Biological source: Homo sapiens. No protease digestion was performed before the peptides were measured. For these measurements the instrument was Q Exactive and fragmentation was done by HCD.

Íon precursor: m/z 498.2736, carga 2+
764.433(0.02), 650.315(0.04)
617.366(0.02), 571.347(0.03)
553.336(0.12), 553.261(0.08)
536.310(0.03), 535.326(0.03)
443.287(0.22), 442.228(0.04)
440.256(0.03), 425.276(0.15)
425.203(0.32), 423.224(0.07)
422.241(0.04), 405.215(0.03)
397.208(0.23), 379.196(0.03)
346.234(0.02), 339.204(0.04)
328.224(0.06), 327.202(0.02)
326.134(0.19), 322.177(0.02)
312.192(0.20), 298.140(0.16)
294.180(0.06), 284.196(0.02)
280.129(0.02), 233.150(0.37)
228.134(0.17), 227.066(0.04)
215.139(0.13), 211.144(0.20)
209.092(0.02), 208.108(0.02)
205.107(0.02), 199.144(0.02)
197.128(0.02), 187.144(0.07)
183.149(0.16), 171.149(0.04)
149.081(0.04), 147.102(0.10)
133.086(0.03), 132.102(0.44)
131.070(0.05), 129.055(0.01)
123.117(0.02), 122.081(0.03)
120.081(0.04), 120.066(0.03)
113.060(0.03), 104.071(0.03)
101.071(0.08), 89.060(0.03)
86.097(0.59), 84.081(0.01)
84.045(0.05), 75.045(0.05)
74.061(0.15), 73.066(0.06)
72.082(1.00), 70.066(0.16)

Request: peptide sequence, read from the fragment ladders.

Charge 2+ and m/z 498.2736 put the neutral mass of the precursor at 994.533 Da.

The y ladder begins at 19.018 (water plus a proton) and is read from the C-terminus:
y1 132.102: +113.084 = L/I
y2 233.150: +101.048 = T
y3 346.234: +113.084 = L/I
y4 443.287: +97.053 = P
y5 571.347: +128.060 = Q
Subtracting the last y ion from MH+: 424.19 = an open gap

b series, reading in from the N-terminus, initial value a proton (1.007):
b 227.066: +226.059 = an open gap
b 326.134: +99.068 = V
b 425.203: +99.069 = V
b 553.261: +128.058 = Q
b 650.315: +97.054 = P
Remaining mass between the last b ion and MH+ - H2O: 327.21 = an open gap

These steps get as far as (226.059 Da)VVQPLTL, leaving the gaps open. Leu and Ile weigh the same, so both are written L.

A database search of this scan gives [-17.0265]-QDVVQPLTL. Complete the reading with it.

226.059 = [-17.0265]-QD (calculated 226.059)
The whole peptide comes to 994.534 Da, against 994.533 measured.

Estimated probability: 0.99
Identified fragments:
132.102: y(1) +L
233.150: y(2) +T
346.234: y(3) +L
443.287: y(4) +P
571.347: y(5) +Q
227.066: b(2) +[-17.0265]-QD
326.134: b(3) +V
425.203: b(4) +V
553.261: b(5) +Q
650.315: b(6) +P
215.139: y(2)-18
328.224: y(3)-18
425.276: y(4)-18
553.336: y(5)-18
84.045: a(1)
298.140: a(3)
397.208: a(4)
171.149: internal VV-28
183.149: internal PL-28
199.144: internal VV
211.144: internal PL
228.134: internal VQ
294.180: internal PLT-18
312.192: internal PLT
327.202: internal VVQ
339.204: internal QPL
442.228: internal DVVQ
70.066: imm. P
72.082: imm. V
74.061: imm. T
86.097: imm. L/I
101.071: imm. Q